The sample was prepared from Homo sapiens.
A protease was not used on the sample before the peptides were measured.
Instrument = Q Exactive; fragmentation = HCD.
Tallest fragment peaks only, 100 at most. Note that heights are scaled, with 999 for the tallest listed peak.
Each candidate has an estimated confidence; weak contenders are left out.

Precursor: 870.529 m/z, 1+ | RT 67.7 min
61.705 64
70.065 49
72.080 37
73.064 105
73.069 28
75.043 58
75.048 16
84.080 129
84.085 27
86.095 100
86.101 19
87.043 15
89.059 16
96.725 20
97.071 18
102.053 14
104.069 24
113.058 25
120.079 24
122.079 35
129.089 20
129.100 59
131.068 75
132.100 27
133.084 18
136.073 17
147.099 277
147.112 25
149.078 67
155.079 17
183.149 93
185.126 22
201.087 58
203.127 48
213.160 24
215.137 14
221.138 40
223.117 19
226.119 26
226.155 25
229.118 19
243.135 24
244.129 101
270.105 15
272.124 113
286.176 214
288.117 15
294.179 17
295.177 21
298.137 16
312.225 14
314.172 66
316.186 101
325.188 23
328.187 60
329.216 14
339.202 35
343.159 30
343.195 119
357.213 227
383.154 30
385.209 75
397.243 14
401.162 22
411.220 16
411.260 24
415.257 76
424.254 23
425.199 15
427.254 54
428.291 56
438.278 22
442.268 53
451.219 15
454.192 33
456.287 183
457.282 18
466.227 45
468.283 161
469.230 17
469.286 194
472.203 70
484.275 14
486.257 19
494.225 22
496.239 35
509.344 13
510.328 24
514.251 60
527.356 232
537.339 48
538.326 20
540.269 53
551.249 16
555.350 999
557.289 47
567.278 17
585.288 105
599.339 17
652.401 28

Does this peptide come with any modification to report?
No modification to report.

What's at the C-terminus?
Leucine or isoleucine, i.e. L/I.

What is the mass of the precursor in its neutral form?
869.522 Da, found by subtracting 1.00728 from the m/z and multiplying the difference by 1.

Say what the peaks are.
70.065 imm(P), 72.080 imm(V), 84.080 imm(K-NH3), 86.095 imm(L/I), 132.100 y1+, 244.129 b2+, 316.186 y3+, 328.187 int DIV, 329.216 a3+, 357.213 b3+, 397.243 y4-H2O+, 415.257 y4+, 427.254 int DIVV, 456.287 b4+, 527.356 a5+, 537.339 b5-H2O+, 538.326 b5-NH3+, 555.350 b5+, 652.401 b6+

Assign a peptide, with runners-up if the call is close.
KDIVVPSL
Confidence in the match: 98%